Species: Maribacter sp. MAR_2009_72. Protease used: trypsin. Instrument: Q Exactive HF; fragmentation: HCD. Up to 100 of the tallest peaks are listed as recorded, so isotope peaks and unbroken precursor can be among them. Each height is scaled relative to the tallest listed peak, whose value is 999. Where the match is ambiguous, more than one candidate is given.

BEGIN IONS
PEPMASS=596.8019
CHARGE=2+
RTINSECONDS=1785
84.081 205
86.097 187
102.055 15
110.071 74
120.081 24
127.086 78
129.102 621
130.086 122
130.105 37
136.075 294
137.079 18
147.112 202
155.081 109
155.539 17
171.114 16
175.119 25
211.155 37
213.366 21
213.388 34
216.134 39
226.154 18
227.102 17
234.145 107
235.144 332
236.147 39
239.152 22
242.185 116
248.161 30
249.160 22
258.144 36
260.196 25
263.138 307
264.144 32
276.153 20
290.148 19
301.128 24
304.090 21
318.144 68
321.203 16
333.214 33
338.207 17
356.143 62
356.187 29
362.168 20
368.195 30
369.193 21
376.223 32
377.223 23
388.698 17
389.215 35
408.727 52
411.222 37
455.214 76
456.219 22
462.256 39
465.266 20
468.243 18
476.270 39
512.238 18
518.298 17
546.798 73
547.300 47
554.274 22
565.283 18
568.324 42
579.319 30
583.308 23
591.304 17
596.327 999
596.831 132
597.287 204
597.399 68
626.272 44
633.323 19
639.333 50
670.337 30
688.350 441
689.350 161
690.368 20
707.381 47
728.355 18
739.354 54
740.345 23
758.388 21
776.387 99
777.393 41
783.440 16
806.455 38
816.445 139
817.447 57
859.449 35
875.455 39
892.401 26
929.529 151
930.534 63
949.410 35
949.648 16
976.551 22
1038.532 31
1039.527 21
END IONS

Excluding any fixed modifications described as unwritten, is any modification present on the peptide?
None.

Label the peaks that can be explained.
147.112 = y1+ +K, 276.153 = y2+ +E, 476.270 = y4+ +SL, 639.333 = y5+ +Y, 776.387 = y6+ +H, 388.698 = y6++, 875.455 = y7+ +V, 1038.532 = y8+ +Y, 155.081 = b2+ +GP, 318.144 = b3+ +Y, 554.274 = b5+ +VH, 129.102 = y1-H2O+, 130.086 = y1-NH3+, 258.144 = y2-H2O+, 758.388 = y6-H2O+, 127.086 = a2+, 290.148 = a3+, 84.081 = immonium K-NH3, 86.097 = immonium L/I, 102.055 = immonium E, 110.071 = immonium H, 136.075 = immonium Y, 130.105 = y1-H2O+ M+1, 137.079 = immonium Y M+1, 777.393 = y6+ M+1, 1039.527 = y8+ M+1

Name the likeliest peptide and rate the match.
GPYVHYSLEK
Probability correct: 99%

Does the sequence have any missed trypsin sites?
Zero.

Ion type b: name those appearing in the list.
b2, b3 and b5.